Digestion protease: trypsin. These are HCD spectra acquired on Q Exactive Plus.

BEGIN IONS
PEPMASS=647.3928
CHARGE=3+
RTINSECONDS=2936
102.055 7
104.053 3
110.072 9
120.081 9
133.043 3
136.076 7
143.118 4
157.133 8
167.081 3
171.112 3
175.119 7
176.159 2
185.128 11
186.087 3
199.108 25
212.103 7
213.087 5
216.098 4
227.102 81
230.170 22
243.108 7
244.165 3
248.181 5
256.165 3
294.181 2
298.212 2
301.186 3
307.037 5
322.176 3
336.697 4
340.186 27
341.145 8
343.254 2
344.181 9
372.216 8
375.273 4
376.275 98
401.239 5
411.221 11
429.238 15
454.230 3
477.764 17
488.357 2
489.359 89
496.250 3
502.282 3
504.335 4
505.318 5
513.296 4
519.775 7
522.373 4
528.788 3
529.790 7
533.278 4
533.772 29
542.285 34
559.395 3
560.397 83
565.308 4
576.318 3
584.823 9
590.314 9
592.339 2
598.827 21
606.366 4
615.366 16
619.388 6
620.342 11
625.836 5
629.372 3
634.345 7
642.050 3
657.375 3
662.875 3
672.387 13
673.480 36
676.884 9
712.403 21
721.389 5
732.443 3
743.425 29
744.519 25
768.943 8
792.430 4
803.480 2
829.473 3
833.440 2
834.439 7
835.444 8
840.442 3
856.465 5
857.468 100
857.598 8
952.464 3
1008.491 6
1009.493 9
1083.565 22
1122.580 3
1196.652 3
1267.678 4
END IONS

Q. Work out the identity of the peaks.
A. 102.055 = immonium E; 143.118 = internal-GL-CO; 157.133 = internal-LA-CO; 171.112 = internal-GL; 185.128 = internal-LA; 186.087 = internal-AN; 199.108 = internal-PE-CO; 212.103 = internal-NP; 227.102 = internal-PE; 230.170 = cleaved tag; 243.108 = internal-GAN; 256.165 = internal-ALA; 298.212 = internal-LAL; 322.176 = internal-PEL-H2O; 340.186 = internal-PEL; 341.145 = internal-NPE; 376.275 = y1; 411.221 = internal-PELA; 454.230 = internal-NPEL; 489.359 = y2; 502.282 = b3; 560.397 = y3; 615.366 = b4; 672.387 = b5; 673.480 = y4; 743.425 = b6; 744.519 = y5; 829.473 = a7; 840.442 = b7-NH3; 857.468 = b7; 857.598 = y6; 1083.565 = b9; 1196.652 = b10; 1267.678 = b11

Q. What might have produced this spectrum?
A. [TMT6plex]-TNGLGANPELALALK[TMT6plex] (very high)

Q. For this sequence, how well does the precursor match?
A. The computed m/z is 647.3909; the error is therefore +3.0 ppm.